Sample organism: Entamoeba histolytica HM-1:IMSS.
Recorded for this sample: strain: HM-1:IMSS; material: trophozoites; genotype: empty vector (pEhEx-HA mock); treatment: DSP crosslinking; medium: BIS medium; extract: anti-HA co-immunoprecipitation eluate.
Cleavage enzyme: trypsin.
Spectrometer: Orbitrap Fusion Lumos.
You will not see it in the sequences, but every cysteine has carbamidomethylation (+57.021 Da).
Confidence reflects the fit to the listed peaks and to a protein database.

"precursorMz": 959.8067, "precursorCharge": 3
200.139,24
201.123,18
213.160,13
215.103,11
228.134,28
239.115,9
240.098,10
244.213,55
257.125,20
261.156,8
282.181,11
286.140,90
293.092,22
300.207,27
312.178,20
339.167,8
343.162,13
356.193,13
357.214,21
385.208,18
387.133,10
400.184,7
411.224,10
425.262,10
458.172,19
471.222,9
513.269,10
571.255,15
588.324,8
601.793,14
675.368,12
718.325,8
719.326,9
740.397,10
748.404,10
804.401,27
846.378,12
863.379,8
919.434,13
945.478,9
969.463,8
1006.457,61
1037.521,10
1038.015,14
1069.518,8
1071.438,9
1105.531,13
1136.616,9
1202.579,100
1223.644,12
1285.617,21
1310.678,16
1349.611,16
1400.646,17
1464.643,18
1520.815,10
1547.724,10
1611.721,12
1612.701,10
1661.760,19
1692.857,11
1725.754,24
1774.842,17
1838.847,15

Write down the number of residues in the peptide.
The peptide has 25 residues.

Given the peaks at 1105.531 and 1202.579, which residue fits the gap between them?
The peaks are 97.048 apart, matching proline (P) with residue mass 97.053.

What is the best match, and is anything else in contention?
GIDVQQVSLVINFDM[+15.9949]PVSDESYIHR
How sure: 99%

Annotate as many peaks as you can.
{"200.139": "int(VQ-28)", "201.123": "int(SL)", "213.160": "int(LV)", "215.103": "int(DV)", "228.134": "int(VQ)", "257.125": "int(QQ)", "286.140": "b3", "312.178": "y2", "343.162": "int(DVQ)", "356.193": "int(VQQ)", "357.214": "a4", "385.208": "b4", "425.262": "y3", "471.222": "int(DVQQ)", "513.269": "b5", "588.324": "y4", "601.793": "y10^2", "675.368": "y5", "740.397": "b7", "804.401": "y6", "863.379": "y14^2", "919.434": "y7", "969.463": "y16^2", "1006.457": "y8", "1037.521": "y18-64^2", "1038.015": "y18-64^2 13C", "1069.518": "y18^2", "1105.531": "y9", "1202.579": "y10", "1285.617": "y11-64", "1349.611": "y11", "1400.646": "y12-64", "1464.643": "y12", "1611.721": "y13", "1661.760": "y14-64", "1725.754": "y14", "1774.842": "y15-64", "1838.847": "y15"}